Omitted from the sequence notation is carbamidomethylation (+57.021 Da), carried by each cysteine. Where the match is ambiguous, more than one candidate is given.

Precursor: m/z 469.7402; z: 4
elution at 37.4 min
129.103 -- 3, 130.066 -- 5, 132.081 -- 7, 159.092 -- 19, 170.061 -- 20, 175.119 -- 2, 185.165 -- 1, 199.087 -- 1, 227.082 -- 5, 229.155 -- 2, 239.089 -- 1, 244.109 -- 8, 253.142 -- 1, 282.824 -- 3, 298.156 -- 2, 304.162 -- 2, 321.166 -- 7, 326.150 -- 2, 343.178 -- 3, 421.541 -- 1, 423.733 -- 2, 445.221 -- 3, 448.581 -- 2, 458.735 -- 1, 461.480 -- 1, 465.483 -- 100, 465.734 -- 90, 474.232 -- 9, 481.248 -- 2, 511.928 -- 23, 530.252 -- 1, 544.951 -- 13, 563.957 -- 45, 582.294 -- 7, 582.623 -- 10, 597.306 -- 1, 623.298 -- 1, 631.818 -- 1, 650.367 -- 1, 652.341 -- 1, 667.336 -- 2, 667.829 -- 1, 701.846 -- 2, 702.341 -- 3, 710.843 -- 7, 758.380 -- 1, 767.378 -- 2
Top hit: WGVISASVDDRTREER
Assignment confidence: 0.99
Alternatives: none
Mods: none; Chemical formula: C78H126N26O28; Calculated monoisotopic mass: 1874.9235 Da; Precursor error: +4.4 ppm; Intensity explained: 80%; Cleavages seen: 10 of 15; Protein match: Glutamate--cysteine ligase catalytic subunit (GCLC, P48506); Residues whose order the peaks leave open: S7-D9, R11-E14
Peaks accounted for:
y1	175.12
y2	304.16
y6++	423.73
y6+++	282.82
y7++	481.25
y7+++	321.17
y10+++	421.54
y11+++	445.22
y12++	710.84
y12+++	474.23
y13+++	511.93
y14+++	544.95
y15+++	563.96
b2	244.11
b3	343.18
y10-NH3++	623.30
y12-H2O++	701.85
y13-H2O++	758.38
precursor-NH3++++	465.48
imm(W)	159.09
precursor-NH3++++ isotope	465.73

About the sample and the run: The biological source of the sample is Homo sapiens. Peptides were generated by digestion with trypsin. Frag. method: HCD.